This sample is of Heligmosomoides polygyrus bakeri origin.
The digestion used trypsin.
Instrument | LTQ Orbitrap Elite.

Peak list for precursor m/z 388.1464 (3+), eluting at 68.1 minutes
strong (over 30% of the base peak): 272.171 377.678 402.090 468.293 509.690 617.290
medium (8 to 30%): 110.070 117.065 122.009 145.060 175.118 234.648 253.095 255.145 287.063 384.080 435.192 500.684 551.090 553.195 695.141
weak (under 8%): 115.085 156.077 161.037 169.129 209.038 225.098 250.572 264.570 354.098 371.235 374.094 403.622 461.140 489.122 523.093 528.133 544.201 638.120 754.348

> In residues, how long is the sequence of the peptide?
10 residues.

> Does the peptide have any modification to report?
Reportable modification: yes; methylthio (MMTS) blocking on C3 and methylthio (MMTS) blocking on C6.

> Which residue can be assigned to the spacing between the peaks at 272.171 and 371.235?
The gap comes to 99.064. The residue that fits is valine (V), residue mass 99.068.

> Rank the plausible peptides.
GSC[Methylthio]DHC[Methylthio]PVPR
P(correct): 99%

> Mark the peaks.
  468.29 y4
  272.17 y2
  509.69 y8^2+
  617.29 y5
  402.09 int C[Methylthio]DH
  377.68 y6^2+
  117.07 a2
  435.19 y7^2+
  110.07 imm(H)
  145.06 b2
  175.12 y1
  255.15 y2-17
  253.10 int DH
  551.09 int C[Methylthio]DHC[Methylthio]
  500.68 y8-18^2+
  287.06 int HC[Methylthio]
  234.65 y4^2+
  695.14 b6
  371.24 y3
  754.35 y6
  528.13 b5-18
  264.57 b5-18^2+
  489.12 int SC[Methylthio]DH
  544.20 y9-18^2+
  225.10 int DH-28

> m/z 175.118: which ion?
The ion y1 accounts for m/z 175.118: the last residue (R), charge 1+.

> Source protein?
Col_cuticle_N domain-containing protein (HPBE_LOCUS18770, A0A183G9X5), residues 279 to 288 (shared; other genes: 1).

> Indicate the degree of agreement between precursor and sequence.
Against the calculated m/z of 388.1469, the error is -1.2 ppm.